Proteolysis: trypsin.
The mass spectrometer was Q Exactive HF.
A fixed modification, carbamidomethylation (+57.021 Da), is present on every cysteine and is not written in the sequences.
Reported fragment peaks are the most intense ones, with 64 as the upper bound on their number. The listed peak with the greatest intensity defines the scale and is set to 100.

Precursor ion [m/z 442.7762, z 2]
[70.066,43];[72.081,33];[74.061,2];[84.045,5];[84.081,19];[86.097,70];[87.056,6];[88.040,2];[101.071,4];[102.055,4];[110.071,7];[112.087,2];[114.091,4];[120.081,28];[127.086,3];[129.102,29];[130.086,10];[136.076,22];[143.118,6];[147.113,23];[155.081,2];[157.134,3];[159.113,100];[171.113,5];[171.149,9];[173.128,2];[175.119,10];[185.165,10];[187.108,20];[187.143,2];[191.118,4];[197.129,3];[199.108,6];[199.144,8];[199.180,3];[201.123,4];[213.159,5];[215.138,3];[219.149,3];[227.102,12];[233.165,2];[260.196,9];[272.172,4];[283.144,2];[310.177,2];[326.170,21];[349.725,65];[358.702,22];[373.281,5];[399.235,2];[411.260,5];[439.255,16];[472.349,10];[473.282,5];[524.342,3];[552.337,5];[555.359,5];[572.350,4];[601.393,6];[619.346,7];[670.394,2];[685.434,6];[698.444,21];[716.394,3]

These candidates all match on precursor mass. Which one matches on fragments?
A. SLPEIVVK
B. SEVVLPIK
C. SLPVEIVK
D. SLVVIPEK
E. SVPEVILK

SVPEVILK, choice E. Series b and y, matched ions: 2 for A, 2 for B, 2 for C, 2 for D and 8 for E.

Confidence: confident
Explained peaks: 70.066: P immonium, 72.081: V immonium, 84.045: E-H2O immonium, 84.081: K-NH3 immonium, 86.097: L/I immonium, 102.055: E immonium, 129.102: y_1-H2O, 130.086: y_1-NH3, 147.113: y_1, 159.113: a_2, 185.165: internal VI-CO, 187.108: b_2, 197.129: internal VP, 199.108: internal PE-CO, 213.159: internal VI, 227.102: internal PE, 260.196: y_2, 326.170: internal VPE, 349.725: y_6++, 373.281: y_3, 439.255: internal PEVI, 472.349: y_4, 552.337: internal PEVIL, 601.393: y_5, 698.444: y_6